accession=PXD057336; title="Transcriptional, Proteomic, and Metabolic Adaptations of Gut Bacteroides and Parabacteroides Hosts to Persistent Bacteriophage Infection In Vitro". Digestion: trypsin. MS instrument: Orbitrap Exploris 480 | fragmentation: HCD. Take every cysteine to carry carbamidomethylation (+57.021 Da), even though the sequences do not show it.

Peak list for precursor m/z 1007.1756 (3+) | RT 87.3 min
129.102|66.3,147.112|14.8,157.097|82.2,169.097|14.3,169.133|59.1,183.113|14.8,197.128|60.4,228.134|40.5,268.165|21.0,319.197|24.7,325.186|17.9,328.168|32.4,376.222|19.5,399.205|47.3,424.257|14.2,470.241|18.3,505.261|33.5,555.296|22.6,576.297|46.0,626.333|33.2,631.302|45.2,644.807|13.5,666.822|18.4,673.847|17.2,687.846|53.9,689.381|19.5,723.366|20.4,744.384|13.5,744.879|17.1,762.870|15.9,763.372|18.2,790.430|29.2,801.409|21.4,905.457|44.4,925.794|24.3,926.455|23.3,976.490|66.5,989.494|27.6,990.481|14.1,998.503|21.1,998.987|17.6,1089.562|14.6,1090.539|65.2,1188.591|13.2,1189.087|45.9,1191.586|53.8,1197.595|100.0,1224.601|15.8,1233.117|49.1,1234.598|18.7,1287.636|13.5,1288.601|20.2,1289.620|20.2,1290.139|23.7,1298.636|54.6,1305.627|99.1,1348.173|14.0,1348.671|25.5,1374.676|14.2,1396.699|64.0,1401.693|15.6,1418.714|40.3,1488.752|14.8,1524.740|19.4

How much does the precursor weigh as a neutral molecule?
It is 3018.505 Da, since (m/z − 1.00728) × 3 gives that value.

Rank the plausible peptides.
GVAPVMAPLTHDGAGNLLNTNADTIAGETAK - 99%

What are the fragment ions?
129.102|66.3 a2,147.112|14.8 y1,157.097|82.2 b2,169.097|14.3 int AP,169.133|59.1 int PV-CO,183.113|14.8 ?,197.128|60.4 int PV,228.134|40.5 b3,268.165|21.0 int VAP,319.197|24.7 y3,325.186|17.9 b4,328.168|32.4 int PVM,376.222|19.5 ?,399.205|47.3 int APVM,424.257|14.2 b5,470.241|18.3 ?,505.261|33.5 y5,555.296|22.6 b6,576.297|46.0 y6,626.333|33.2 b7,631.302|45.2 ?,644.807|13.5 y13-NH3^2,666.822|18.4 ?,673.847|17.2 ?,687.846|53.9 b15^2,689.381|19.5 y7,723.366|20.4 ?,744.384|13.5 ?,744.879|17.1 ?,762.870|15.9 ?,763.372|18.2 ?,790.430|29.2 y8,801.409|21.4 b17^2,905.457|44.4 y9,925.794|24.3 ?,926.455|23.3 ?,976.490|66.5 y10,989.494|27.6 ?,990.481|14.1 ?,998.503|21.1 ?,998.987|17.6 ?,1089.562|14.6 ?,1090.539|65.2 y11,1188.591|13.2 y24-H2O^2,1189.087|45.9 y24-NH3^2,1191.586|53.8 y12,1197.595|100.0 y24^2,1224.601|15.8 y25-NH3^2,1233.117|49.1 y25^2,1234.598|18.7 ?,1287.636|13.5 ?,1288.601|20.2 y13-NH3,1289.620|20.2 y26-H2O^2,1290.139|23.7 ?,1298.636|54.6 y26^2,1305.627|99.1 y13,1348.173|14.0 y27^2,1348.671|25.5 y27^2+i,1374.676|14.2 b15,1396.699|64.0 y28^2,1401.693|15.6 b29^2,1418.714|40.3 y14,1488.752|14.8 ?,1524.740|19.4 ?

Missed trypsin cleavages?
None were missed.

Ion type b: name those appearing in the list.
b2, b3, b4, b5, b6, b7, b15, b17 and b29.

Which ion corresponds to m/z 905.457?
It is y9 at m/z 905.457: the last 9 residues (DTIAGETAK), charge 1+.